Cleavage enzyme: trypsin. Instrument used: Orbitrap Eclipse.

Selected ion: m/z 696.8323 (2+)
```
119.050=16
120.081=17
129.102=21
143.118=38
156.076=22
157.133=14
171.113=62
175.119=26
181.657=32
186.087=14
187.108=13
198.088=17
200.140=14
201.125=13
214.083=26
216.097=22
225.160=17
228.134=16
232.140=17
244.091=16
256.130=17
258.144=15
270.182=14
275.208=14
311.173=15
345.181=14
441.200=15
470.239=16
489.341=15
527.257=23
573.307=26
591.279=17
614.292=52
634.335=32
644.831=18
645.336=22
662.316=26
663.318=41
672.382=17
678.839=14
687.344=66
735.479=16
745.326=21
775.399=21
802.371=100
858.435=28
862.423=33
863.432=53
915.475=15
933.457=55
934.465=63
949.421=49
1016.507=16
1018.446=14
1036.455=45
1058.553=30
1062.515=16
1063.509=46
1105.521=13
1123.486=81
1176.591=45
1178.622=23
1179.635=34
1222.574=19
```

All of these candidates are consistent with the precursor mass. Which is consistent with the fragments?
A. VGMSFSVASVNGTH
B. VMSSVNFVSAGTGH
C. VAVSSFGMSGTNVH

The answer is VAVSSFGMSGTNVH, option C.

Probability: 0.99
Peak identities: immonium F 120.081, a2 143.118, y1 156.076, b2 171.113, AVS internal 258.144, b3 270.182, y4 470.239, y5 527.257, b6-18 573.307, y6 614.292, y7 745.326, y9 949.421, y10-18 1018.446, y10 1036.455, y11 1123.486, y12 1222.574